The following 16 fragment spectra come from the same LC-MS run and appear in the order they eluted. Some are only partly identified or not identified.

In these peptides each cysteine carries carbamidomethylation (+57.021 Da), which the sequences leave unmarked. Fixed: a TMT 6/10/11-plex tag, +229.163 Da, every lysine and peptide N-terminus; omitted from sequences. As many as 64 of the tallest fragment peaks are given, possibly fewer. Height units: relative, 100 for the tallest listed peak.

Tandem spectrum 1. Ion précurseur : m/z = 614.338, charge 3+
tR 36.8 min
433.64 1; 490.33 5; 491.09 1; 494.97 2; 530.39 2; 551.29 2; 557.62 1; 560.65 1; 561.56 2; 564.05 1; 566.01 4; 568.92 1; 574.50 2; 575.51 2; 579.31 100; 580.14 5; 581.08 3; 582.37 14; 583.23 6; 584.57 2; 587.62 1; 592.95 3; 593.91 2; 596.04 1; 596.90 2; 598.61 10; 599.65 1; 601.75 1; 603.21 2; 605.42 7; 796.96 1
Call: not identified
Precursor neutral mass: 1839.992 Da

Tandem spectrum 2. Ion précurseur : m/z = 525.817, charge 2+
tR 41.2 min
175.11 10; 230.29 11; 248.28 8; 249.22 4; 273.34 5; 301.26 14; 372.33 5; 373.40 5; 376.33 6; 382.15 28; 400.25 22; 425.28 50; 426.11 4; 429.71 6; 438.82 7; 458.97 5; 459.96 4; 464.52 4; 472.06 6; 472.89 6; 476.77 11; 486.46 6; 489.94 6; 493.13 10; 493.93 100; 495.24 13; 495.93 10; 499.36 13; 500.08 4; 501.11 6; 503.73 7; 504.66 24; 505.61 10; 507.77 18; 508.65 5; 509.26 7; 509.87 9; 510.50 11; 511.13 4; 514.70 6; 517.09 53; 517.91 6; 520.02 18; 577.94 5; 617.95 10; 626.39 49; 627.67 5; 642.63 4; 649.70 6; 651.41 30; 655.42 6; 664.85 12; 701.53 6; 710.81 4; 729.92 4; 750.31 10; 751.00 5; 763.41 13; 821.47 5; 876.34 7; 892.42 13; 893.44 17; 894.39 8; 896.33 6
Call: AVPEHIR, 50%
Precursor neutral mass: 1049.619 Da
Interpreted peaks:
- 175.11: y1
- 425.28: y3
- 651.41: y5
- 750.31: y6
- 301.26: b1
- 400.25: b2
- 626.39: b4
- 763.41: b5
- 273.34: a1
- 372.33: a2
- 382.15: b2-H2O or b5 2+
- 517.09: prec-H2O 2+
- 426.11: y3 M+1

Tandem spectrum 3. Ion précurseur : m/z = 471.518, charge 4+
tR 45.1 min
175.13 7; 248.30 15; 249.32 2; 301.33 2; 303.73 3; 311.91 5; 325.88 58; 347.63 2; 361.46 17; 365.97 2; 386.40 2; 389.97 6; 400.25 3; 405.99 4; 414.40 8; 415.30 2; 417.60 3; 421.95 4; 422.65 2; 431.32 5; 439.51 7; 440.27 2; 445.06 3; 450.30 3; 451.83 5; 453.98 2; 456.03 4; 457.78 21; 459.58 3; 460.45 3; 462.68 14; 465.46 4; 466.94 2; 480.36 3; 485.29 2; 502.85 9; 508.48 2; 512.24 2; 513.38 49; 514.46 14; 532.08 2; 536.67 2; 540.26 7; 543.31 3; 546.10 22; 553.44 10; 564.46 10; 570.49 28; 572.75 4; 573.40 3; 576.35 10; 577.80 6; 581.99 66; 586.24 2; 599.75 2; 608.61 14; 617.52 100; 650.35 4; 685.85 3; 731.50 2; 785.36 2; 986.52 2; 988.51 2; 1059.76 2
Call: no reliable match
Precursor neutral mass: 1882.043 Da

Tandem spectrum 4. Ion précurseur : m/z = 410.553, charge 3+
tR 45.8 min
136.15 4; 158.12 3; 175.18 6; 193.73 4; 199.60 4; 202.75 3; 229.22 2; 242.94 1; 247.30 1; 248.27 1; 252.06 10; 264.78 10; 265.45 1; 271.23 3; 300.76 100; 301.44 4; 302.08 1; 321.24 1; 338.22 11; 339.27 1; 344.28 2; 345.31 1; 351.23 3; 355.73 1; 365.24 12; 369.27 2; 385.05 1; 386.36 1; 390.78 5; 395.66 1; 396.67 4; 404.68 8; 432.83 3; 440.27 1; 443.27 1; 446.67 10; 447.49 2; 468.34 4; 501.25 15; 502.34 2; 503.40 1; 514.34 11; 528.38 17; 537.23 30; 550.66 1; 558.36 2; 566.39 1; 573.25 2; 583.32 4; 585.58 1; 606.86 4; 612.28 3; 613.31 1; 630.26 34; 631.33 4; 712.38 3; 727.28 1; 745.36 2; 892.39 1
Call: RVDEYYR, 98%
Explained intensity: 65%
Protein's organism: Paratrimastix pyriformis
Precursor neutral mass: 1228.637 Da
Interpreted peaks:
- 175.18: y1
- 338.22: y2
- 501.25: y3
- 630.26: y4
- 193.73: b1 2+
- 300.76: b3 2+
- 365.24: b4 2+
- 446.67: b5 2+
- 528.38: b6 2+
- 158.12: y1-NH3
- 612.28: y4-H2O
- 468.34: b2-NH3
- 583.32: b3-NH3
- 712.38: b4-NH3
- 404.68: prec-H2O 3+
- 136.15: imm Y
- 502.34: y3 M+1
- 613.31: y4-H2O M+1
- 631.33: y4 M+1

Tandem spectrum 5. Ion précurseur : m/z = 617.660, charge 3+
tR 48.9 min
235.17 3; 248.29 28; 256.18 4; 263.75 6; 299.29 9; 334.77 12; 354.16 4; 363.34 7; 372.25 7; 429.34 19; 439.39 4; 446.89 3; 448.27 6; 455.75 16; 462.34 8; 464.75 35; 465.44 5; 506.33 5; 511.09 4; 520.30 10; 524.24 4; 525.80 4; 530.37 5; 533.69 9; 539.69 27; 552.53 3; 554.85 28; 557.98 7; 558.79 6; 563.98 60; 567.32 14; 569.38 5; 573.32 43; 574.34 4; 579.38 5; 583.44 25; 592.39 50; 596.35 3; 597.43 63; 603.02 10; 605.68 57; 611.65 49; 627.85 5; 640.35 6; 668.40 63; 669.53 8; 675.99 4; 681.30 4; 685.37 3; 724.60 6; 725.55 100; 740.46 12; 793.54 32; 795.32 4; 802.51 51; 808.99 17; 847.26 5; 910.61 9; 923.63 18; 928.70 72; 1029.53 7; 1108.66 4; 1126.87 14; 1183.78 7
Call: no reliable match
Precursor neutral mass: 1849.958 Da

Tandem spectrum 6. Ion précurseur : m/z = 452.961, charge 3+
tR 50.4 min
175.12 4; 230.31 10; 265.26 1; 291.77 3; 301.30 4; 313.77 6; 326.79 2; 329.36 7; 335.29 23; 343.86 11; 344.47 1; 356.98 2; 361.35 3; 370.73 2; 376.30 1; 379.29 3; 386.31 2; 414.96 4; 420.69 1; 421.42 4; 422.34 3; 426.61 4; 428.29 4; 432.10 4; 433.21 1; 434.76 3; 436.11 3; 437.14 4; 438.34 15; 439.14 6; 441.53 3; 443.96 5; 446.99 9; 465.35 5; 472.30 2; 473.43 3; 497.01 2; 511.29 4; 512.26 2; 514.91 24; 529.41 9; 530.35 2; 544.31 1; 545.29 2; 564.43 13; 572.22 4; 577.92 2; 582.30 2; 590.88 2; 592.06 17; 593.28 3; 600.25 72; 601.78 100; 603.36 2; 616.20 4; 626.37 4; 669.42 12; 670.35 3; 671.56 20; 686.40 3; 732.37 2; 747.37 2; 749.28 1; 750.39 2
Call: VVTAAPGKR, 80%
Precursor neutral mass: 1355.861 Da
Interpreted peaks:
- 175.12: y1
- 686.40: y4
- 379.29: y5 2+
- 414.96: y6 2+
- 465.35: y7 2+
- 514.91: y8 2+
- 329.36: b1
- 428.29: b2
- 529.41: b3
- 600.25: b4
- 671.56: b5
- 592.06: b8 2+
- 669.42: y4-NH3
- 343.86: y4 2+ or y8 3+
- 446.99: prec-H2O 3+
- 530.35: b3 M+1
- 670.35: y4-NH3 M+1

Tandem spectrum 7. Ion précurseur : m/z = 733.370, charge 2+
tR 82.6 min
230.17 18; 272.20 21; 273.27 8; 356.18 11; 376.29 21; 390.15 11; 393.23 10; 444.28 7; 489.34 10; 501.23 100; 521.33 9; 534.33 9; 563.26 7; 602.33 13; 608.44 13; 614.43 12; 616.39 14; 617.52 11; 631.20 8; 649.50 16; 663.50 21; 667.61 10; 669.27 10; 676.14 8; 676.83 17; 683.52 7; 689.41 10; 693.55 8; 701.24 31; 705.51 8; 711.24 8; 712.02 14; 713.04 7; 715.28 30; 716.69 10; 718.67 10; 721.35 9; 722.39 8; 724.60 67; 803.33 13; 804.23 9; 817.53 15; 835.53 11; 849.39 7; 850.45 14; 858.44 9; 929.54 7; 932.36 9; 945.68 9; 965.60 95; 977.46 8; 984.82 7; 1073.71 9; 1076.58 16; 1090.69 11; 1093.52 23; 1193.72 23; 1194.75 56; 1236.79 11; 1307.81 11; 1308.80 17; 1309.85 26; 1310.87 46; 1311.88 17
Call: not identified
Precursor neutral mass: 1464.725 Da

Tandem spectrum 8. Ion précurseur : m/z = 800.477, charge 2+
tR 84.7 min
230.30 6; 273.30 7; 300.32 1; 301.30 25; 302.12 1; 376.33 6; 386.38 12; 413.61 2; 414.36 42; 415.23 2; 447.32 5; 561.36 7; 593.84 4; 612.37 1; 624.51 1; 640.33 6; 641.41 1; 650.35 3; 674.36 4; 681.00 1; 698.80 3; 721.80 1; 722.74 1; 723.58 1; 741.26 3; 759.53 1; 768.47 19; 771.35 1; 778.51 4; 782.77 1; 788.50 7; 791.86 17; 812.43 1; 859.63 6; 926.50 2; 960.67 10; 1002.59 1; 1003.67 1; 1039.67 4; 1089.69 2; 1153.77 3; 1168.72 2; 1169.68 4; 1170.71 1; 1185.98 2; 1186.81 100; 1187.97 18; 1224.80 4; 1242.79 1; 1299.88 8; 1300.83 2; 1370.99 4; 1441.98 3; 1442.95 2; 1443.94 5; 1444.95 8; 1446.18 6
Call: no peptide assigned
Precursor neutral mass: 1598.939 Da

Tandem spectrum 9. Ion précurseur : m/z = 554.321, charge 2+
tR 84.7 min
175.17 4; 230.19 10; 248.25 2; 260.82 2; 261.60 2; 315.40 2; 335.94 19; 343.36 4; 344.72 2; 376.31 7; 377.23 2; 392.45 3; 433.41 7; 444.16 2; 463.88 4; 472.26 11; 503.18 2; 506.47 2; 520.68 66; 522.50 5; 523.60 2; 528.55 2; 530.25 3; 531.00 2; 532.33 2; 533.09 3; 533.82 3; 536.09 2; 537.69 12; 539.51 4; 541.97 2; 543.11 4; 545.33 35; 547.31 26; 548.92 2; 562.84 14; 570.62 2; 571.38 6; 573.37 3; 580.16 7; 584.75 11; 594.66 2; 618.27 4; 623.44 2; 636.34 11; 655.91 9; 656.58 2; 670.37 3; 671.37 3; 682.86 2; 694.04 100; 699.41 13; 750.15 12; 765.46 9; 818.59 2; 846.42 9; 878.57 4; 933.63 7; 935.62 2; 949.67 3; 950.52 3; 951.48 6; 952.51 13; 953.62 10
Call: LEVQFSR, 85%
Explained intensity: 22%
Protein's organism: Paratrimastix pyriformis
Precursor neutral mass: 1106.627 Da
Interpreted peaks:
- 175.17: y1
- 636.34: y5
- 765.46: y6
- 343.36: b1
- 472.26: b2
- 571.38: b3
- 699.41: b4
- 846.42: b5
- 933.63: b6
- 618.27: y5-H2O
- 315.40: a1
- 545.33: prec-H2O 2+

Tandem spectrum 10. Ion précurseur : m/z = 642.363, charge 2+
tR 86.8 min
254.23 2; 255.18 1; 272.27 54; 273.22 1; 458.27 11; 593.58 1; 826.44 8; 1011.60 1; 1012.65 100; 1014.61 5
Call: IDPTQIDPR, 75%
Precursor neutral mass: 1282.711 Da
Interpreted peaks:
- 272.27: y2
- 826.44: y7
- 458.27: b2
- 1012.65: b7
- 254.23: y2-H2O

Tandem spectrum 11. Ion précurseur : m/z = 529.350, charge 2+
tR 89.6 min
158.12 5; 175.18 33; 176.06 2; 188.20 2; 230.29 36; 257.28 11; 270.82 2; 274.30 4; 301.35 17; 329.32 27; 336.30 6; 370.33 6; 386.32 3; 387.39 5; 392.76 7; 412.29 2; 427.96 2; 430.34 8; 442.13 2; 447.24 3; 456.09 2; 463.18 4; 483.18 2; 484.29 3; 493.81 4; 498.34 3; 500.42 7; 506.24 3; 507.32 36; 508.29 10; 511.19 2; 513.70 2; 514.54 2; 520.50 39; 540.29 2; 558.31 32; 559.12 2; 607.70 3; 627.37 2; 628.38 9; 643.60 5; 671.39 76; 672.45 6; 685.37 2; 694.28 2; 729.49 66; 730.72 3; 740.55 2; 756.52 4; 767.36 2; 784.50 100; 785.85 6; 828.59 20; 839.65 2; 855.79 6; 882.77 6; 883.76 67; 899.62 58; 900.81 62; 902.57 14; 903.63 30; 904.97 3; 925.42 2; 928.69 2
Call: VTQLLVR, 98%
Explained intensity: 59%
Precursor neutral mass: 1056.685 Da
Interpreted peaks:
- 175.18: y1
- 274.30: y2
- 387.39: y3
- 500.42: y4
- 628.38: y5
- 729.49: y6
- 329.32: b1
- 430.34: b2
- 558.31: b3
- 671.39: b4
- 784.50: b5
- 883.76: b6
- 158.12: y1-NH3
- 257.28: y2-NH3
- 370.33: y3-NH3
- 412.29: b2-H2O
- 540.29: b3-H2O
- 301.35: a1
- 756.52: a5
- 520.50: prec-H2O 2+
- 559.12: b3 M+1
- 672.45: b4 M+1

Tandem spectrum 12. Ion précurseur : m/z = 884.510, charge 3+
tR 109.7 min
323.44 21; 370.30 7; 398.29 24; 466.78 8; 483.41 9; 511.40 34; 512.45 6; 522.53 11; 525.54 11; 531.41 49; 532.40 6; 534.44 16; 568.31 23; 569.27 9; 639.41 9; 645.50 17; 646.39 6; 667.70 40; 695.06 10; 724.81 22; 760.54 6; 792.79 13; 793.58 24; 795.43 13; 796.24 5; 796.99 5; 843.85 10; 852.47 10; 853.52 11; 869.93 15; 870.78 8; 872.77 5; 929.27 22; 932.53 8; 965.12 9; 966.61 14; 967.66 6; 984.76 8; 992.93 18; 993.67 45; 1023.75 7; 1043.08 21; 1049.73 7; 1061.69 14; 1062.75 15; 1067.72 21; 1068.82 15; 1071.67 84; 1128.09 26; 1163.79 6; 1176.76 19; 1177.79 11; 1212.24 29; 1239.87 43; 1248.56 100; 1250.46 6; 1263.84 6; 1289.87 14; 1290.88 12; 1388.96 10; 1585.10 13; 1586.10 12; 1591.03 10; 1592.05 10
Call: no confident match
Precursor neutral mass: 2650.508 Da

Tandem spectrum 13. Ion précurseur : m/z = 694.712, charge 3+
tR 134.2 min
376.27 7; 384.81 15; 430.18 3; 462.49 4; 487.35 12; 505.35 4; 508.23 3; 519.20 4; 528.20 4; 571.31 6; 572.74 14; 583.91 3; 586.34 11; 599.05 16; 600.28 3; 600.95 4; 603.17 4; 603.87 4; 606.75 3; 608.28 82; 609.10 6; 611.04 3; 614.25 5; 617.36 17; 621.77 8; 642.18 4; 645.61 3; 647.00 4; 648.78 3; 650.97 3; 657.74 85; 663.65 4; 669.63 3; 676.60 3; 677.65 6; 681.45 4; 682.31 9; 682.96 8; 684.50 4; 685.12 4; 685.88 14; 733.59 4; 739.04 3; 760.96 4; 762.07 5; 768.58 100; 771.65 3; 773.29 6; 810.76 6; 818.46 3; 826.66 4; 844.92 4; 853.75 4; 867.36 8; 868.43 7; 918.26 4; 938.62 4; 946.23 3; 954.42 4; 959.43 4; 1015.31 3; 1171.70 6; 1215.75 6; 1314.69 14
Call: SATGAPWDEAVPAIGAALR, 99%
Explained intensity: 57%
Protein's organism: Paratrimastix pyriformis
Precursor neutral mass: 2081.114 Da
Interpreted peaks:
- 487.35: y5
- 768.58: y8
- 384.81: y8 2+
- 938.62: y10
- 617.36: b5
- 572.74: b9 2+
- 1215.75: b10
- 608.28: b10 2+
- 1314.69: b11
- 657.74: b11 2+

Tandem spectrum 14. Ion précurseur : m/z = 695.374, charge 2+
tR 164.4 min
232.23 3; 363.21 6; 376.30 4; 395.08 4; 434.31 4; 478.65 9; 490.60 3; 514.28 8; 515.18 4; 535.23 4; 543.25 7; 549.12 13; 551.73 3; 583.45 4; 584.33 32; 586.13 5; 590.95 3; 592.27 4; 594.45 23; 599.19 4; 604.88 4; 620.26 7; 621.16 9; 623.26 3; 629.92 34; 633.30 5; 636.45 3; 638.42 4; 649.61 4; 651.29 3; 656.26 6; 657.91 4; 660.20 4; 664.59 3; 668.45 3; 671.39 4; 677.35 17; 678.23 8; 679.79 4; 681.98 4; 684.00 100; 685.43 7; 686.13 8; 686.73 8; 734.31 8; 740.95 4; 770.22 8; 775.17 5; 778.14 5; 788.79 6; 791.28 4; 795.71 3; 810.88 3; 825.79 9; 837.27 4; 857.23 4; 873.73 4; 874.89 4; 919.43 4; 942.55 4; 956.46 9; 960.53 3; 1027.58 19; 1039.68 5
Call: unassigned
Precursor neutral mass: 1388.733 Da

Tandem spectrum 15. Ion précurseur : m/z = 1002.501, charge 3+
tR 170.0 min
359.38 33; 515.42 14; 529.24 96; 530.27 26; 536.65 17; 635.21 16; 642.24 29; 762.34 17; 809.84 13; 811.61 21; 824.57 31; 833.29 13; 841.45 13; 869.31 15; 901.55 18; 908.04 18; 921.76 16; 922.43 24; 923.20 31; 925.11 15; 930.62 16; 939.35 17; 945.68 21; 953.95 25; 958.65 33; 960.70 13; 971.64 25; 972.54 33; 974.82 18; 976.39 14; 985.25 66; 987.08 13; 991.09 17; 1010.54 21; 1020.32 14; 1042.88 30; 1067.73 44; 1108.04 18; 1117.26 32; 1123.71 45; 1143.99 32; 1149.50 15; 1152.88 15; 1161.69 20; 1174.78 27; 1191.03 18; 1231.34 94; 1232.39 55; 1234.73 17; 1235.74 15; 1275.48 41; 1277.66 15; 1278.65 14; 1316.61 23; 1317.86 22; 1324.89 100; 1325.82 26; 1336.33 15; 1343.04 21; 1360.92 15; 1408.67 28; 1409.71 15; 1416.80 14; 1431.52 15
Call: none found
Precursor neutral mass: 3004.481 Da

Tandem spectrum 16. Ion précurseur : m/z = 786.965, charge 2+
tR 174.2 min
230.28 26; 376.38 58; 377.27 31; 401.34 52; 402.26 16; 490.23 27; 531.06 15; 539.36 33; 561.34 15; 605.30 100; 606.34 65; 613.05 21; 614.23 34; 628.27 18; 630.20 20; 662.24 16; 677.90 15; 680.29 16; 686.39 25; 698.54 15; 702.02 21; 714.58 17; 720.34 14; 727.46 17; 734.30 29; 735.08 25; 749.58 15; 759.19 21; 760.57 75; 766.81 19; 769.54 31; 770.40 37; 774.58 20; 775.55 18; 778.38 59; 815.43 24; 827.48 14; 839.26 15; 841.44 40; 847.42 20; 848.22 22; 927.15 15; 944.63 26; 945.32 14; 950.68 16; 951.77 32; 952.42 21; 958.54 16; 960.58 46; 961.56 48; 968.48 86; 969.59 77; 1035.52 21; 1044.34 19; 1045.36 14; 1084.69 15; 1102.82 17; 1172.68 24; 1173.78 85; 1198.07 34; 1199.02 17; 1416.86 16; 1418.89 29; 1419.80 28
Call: FLDELLPDILR, 75%
Precursor neutral mass: 1571.915 Da
Interpreted peaks:
- 401.34: y3
- 839.26: y7
- 968.48: y8
- 490.23: b2
- 605.30: b3
- 734.30: b4
- 847.42: b5
- 960.58: b6
- 1172.68: b8
- 778.38: prec-H2O 2+
- 402.26: y3 M+1

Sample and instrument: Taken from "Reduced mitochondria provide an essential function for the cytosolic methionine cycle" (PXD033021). Organism of origin: Paratrimastix pyriformis. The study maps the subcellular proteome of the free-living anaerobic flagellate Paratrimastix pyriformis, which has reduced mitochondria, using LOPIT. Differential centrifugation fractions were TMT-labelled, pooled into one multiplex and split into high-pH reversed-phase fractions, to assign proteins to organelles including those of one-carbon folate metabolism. Experimental condition: material: cells; tmt channels: differential centrifugation subcellular fractions (LOPIT). Proteins were cut into peptides with trypsin. The instrument was Orbitrap Fusion, and the fragmentation method was CID. The fragment scans are low resolution (about ±0.5 m/z).